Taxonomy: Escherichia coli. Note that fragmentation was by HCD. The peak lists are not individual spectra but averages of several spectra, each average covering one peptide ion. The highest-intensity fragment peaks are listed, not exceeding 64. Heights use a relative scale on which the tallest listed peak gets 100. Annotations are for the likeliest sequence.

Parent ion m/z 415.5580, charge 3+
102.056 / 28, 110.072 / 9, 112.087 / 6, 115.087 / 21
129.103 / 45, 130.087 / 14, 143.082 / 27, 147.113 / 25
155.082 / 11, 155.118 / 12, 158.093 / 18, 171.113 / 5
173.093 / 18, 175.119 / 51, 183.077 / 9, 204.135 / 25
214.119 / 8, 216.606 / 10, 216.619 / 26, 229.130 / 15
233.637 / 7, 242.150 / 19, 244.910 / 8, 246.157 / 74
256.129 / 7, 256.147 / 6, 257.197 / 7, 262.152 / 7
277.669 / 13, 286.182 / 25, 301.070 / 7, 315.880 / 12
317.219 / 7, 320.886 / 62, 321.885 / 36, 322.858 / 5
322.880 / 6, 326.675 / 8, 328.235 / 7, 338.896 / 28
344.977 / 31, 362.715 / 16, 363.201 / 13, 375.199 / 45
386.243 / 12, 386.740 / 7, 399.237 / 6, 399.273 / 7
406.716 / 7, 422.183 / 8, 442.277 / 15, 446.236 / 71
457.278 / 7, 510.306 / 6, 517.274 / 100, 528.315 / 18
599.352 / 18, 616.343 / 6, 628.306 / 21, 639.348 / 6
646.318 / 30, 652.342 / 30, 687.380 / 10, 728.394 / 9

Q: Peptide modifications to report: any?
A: None.

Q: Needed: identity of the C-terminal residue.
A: That is arginine (R).

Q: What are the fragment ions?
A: 175.12 is y1, 246.16 is y2, 375.20 is y3, 446.24 is y4, 517.27 is y5, 646.32 is y6, 257.20 is b2, 129.10 is b2++, 328.24 is b3, 457.28 is b4, 528.32 is b5, 599.35 is b6, 728.39 is b7, 158.09 is y1-NH3, 229.13 is y2-NH3, 628.31 is y6-H2O, 510.31 is b5-H2O, 256.15 is b5-NH3++, 115.09 is internal AA-CO, 143.08 is internal AA, 102.06 is imm. E, 112.09 is imm. R-NH3

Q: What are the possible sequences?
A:
#1 KKAEAAEAAEAR, very strong

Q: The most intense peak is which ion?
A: Peak m/z 517.274 -> y5: the last 5 residues (AAEAR), charge 1+.

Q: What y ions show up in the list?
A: y1, y2, y3, y4, y5 and y6.

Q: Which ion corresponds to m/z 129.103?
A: The identity of the m/z 129.103 peak is b2++: the first 2 residues (KK), charge 2+.

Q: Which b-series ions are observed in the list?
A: b2, b3, b4, b5, b6 and b7.